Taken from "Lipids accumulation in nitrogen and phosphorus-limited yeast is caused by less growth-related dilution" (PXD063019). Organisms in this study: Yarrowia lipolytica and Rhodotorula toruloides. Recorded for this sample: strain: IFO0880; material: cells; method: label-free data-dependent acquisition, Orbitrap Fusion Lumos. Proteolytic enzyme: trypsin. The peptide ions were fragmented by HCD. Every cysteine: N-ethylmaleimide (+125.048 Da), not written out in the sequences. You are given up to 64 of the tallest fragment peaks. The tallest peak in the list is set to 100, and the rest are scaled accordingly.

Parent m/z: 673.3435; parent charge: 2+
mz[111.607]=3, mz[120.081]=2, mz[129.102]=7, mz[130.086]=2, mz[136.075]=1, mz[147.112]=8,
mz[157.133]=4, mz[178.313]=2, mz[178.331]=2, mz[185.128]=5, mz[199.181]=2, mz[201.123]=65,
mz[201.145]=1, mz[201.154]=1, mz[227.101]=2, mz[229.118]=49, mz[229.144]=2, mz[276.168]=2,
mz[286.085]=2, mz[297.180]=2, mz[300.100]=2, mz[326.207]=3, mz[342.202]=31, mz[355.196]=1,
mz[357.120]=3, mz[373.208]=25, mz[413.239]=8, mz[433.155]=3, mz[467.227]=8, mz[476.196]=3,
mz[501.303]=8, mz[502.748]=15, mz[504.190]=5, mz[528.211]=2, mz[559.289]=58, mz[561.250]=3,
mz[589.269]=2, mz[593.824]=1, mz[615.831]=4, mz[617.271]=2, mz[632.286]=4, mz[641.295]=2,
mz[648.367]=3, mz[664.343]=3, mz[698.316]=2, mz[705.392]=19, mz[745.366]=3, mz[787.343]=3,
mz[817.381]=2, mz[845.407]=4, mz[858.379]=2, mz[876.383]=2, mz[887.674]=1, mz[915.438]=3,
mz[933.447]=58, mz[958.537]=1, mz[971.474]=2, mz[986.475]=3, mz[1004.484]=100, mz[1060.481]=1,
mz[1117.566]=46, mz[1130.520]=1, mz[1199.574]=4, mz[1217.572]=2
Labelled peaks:
147.11 → y1
373.21 → y3
501.30 → y4
648.37 → y5
705.39 → y6
933.45 → y7
467.23 → y7++
1004.48 → y8
502.75 → y8++
1117.57 → y9
559.29 → y9++
615.83 → y10++
229.12 → b2
342.20 → b3
413.24 → b4
641.30 → b5
698.32 → b6
1199.57 → b10
129.10 → y1-H2O
130.09 → y1-NH3
355.20 → y3-H2O
915.44 → y7-H2O
986.48 → y8-H2O
201.12 → a2
664.34 → parent-H2O++
157.13 → IA-CO internal
185.13 → IA internal
227.10 → PE internal
276.17 → FK internal
286.09 → CG internal
300.10 → AC internal
357.12 → ACG internal
433.16 → CGF internal
504.19 → ACGF internal
561.25 → CGFK internal
120.08 → immonium F
Top hit: DIIACGFKPEK
Match probability: 99%
Could also be: none
Modified residues: only the fixed ones; Formula: C61H96N14O18S; Calculated monoisotopic mass: 1344.6748 Da; Precursor mass error: -1.7 ppm; Share of listed intensity explained: 91%; Cleavages seen: 9 of 10; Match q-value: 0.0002; Order taken from the database: P9-E10